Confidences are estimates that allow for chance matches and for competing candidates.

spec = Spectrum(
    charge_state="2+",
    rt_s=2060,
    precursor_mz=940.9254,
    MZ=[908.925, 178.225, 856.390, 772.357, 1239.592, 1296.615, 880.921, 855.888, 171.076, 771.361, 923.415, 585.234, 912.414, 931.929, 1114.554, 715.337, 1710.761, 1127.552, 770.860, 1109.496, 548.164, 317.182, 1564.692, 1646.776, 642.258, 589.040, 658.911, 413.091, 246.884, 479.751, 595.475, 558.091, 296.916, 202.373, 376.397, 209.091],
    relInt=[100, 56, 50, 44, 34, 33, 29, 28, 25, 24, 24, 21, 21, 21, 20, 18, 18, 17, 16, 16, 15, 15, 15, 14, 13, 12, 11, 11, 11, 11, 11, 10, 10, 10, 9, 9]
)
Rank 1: GP(+15.99)P(+15.99)GPM(+15.99)GP(+15.99)P(+15.99)GLAGPP(+15.99)GESGR - very weak, 25%; GP(+15.99)P(+15.99)GP(+15.99)MGP(+15.99)P(+15.99)GLAGPP(+15.99)GESGR - very weak, 10%; another sequence or form - moderate, 65%
Observed mass: 1879.836 Da
Peak annotations, assuming the first: 171.076 b(2), 585.234 b(6), 642.258 b(7), 715.337 y(7), 770.860 y(16) 2+, 771.361 y(16) 2+ M+1, 772.357 y(8), 855.888 y(18) 2+, 856.390 y(18) 2+ M+1, 908.925 precursor-CH4SO 2+, 912.414 y(19) 2+, 931.929 precursor-H2O 2+, 1109.496 b(12), 1239.592 y(13), 1296.615 y(14), 1646.776 y(18)-CH4SO, 1710.761 y(18)

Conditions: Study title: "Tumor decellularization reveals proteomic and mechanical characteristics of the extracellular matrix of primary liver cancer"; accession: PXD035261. The sample was sourced from Homo sapiens. The protein sample was treated with trypsin for digestion. Fragmentation by HCD; spectra measured on Orbitrap Fusion Lumos.